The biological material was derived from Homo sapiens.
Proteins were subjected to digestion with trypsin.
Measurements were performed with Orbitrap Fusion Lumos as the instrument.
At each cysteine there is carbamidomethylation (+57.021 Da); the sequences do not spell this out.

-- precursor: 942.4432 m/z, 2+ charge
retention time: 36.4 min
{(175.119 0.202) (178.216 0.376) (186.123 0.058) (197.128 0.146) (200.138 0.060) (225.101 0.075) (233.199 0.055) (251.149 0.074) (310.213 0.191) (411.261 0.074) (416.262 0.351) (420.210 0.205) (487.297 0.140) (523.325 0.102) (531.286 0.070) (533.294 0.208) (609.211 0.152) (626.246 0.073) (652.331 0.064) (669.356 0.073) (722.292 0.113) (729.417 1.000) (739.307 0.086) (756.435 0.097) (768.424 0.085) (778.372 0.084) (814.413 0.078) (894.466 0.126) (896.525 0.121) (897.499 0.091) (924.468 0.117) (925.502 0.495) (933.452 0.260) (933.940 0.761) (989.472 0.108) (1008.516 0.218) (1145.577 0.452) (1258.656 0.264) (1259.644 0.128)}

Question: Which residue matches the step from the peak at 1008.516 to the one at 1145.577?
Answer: Observed 137.061, residue mass 137.059, matched to histidine (H).

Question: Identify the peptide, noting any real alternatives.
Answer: QEACHLHNSYLDLQR
Conf.: 99%

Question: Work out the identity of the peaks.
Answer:
* 933.940 = prec-NH3^2
* 1145.577 = y9
* 416.262 = y3
* 1258.656 = y10
* 933.452 = prec-H2O^2
* 1008.516 = y8
* 175.119 = y1
* 609.211 = b5-NH3
* 894.466 = y7
* 722.292 = b6-NH3
* 739.307 = b6
* 778.372 = y12^2
* 251.149 = internal-HL
* 626.246 = b5
* 531.286 = y4

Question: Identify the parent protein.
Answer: Protein sel-1 homolog 3 (SEL1L3, Q68CR1), residues 472 to 486.

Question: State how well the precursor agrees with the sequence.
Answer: The theoretical m/z is 942.4445, which gives an error of -1.4 ppm.